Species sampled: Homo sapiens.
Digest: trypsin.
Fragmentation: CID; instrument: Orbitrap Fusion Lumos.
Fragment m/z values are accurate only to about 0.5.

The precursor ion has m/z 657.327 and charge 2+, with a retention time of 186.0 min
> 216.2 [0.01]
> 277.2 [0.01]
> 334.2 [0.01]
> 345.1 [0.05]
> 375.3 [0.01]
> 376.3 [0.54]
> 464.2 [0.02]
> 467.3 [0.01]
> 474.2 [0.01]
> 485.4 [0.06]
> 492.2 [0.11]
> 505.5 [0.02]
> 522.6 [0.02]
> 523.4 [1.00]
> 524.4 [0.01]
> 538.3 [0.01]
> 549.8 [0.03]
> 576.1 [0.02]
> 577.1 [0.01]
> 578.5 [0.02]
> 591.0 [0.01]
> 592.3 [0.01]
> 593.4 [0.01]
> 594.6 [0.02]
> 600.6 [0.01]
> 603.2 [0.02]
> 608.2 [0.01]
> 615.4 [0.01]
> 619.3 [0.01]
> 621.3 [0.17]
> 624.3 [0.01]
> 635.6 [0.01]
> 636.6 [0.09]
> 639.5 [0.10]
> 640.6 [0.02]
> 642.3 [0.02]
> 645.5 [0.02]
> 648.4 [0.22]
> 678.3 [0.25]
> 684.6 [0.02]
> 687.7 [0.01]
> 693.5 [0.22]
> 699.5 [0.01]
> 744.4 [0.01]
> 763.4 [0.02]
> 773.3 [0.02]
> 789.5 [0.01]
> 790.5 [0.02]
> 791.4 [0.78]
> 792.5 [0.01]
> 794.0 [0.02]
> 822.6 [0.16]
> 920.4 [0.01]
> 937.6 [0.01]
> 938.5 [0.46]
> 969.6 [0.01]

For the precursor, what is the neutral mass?
1312.639 Da, where the mass equals 2 times (m/z − 1.00728).

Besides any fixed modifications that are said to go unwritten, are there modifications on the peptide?
Yes, acetylation on the N-terminus, oxidation on M4, oxidation on M8 and a TMT 6/10/11-plex tag on K9.

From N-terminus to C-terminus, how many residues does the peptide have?
It contains 9 residues.

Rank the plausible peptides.
[+42.0106]-MNGM[+15.9949]SVLM[+15.9949]K[+229.1629] (confidence 95%)

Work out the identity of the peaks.
m/z 376.3: y1
m/z 523.4: y2
m/z 636.6: y3
m/z 822.6: y5
m/z 485.4: y6²⁺
m/z 345.1: b3
m/z 492.2: b4
m/z 678.3: b6
m/z 791.4: b7
m/z 938.5: b8
m/z 763.4: a7
m/z 648.4: precursor-H2O²⁺
m/z 524.4: y2+i
m/z 792.5: b7+i

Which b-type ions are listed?
b3, b4, b6, b7 and b8.

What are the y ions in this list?
y1, y2, y3, y5 and y6.

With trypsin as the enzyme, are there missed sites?
Zero missed sites.

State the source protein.
Isoform 3 of Xyloside xylosyltransferase 1 (XXYLT1, Q8NBI6-3), residues 1 to 9.